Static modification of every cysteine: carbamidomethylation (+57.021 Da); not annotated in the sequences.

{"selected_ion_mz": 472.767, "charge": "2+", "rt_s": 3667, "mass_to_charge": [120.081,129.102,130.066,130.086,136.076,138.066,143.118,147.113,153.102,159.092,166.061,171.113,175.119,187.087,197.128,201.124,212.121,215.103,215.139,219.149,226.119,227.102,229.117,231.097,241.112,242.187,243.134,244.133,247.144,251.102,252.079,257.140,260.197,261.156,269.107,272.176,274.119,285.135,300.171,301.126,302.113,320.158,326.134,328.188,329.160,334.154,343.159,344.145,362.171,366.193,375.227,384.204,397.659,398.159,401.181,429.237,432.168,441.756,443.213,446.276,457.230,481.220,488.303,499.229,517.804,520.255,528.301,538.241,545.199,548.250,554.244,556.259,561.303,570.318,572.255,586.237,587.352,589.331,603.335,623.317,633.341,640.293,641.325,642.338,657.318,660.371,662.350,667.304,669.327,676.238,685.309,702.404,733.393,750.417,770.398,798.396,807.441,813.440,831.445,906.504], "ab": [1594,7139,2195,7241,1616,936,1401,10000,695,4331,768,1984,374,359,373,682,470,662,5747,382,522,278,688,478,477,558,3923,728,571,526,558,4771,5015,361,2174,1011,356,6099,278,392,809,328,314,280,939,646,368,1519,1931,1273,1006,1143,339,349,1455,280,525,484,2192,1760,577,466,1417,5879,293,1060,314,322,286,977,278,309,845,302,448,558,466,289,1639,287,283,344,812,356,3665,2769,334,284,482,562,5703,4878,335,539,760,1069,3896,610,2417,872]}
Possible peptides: {"LEVDIDIK": "99%"}
PTMs: none
Calculated mass: 943.5226 Da
Explained intensity: 39%
Backbone bonds with an ion: 7 of 7
From protein: Fibrinogen C-terminal domain-containing protein (fga, A0A8C4DM08)
Protein's organism: Dicentrarchus labrax
Measured neutral mass: 943.519 Da
Residues whose order the peaks leave open: none
Assigned peaks:
y1-H2O+ 129.102
y1-NH3+ 130.086
y1+ 147.113
a2+ 215.139
y2-H2O+ 242.187
b2+ 243.134
y2+ 260.197
internal EVD-H2O 326.134
internal VDI 328.188
internal EVD 344.145
y3+ 375.227
a4+ 429.237
internal VDID 443.213
b4+ 457.230
y4+ 488.303
b5+ 570.318
y5+ 603.335
y6+ 702.404
y7-H2O+ 813.440
y7+ 831.445

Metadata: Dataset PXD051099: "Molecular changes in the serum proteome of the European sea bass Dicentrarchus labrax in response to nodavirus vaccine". The analysed material came from Dicentrarchus labrax. Proteolysis: trypsin. The data come from Orbitrap Exploris 480.